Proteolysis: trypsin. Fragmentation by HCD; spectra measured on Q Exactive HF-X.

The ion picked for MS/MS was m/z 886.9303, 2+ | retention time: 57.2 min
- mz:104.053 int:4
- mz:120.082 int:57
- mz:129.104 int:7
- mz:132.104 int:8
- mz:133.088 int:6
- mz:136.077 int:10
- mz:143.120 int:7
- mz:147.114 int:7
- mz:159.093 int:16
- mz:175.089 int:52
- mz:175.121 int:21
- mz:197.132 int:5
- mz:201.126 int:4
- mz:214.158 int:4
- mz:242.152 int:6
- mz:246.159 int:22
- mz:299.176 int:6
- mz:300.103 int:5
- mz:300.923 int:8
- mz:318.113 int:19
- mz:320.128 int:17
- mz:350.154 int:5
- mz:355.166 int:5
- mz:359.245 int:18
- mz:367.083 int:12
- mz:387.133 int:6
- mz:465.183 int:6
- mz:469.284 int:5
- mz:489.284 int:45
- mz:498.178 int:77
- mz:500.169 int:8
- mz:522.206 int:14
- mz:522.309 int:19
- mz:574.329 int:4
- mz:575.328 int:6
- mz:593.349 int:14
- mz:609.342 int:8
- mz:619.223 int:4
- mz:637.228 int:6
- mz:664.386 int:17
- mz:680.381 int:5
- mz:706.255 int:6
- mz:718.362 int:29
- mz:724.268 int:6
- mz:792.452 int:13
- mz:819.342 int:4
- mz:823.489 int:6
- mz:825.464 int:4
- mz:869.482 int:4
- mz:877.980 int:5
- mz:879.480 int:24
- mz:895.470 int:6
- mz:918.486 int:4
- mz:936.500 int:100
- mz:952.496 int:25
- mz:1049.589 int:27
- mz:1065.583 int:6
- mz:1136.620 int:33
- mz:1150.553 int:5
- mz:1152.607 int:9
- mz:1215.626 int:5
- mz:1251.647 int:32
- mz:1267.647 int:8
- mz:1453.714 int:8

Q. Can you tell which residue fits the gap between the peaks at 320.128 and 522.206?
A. The gap equals 202.078 and corresponds to tryptophan (W) with oxidation, which has a residue mass of 202.074.

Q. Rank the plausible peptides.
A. DGFW[Oxidation]DSLGSQAAYIAR
Probability: 0.90

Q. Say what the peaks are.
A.
175.121 → y1
246.159 → y2
359.245 → y3
522.309 → y4
593.349 → y5
664.386 → y6
792.452 → y7
879.480 → y8
936.500 → y9
1049.589 → y10
1136.620 → y11
1251.647 → y12
1453.714 → y13
320.128 → b3
522.206 → b4
637.228 → b5
724.268 → b6
918.486 → y9-H2O
718.362 → y13-H2O^2
619.223 → b5-H2O
706.255 → b6-H2O
819.342 → b7-H2O
201.126 → int(SL)
318.113 → int(W[Oxidation]D)
350.154 → int(FW[Oxidation])
465.183 → int(FW[Oxidation]D)
120.082 → imm F
136.077 → imm Y
159.093 → imm W

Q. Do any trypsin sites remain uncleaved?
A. There are none.

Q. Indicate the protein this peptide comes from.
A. Universal stress protein (KII88_02710, A0AB35FY81, Leuconostoc gelidum), residues 127 to 142; the same sequence is also encoded elsewhere (other genes: 1).

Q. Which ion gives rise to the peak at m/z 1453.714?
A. The annotation at m/z 1453.714 is y13, which stands for the last 13 residues (WDSLGSQAAYIAR), charge 1+.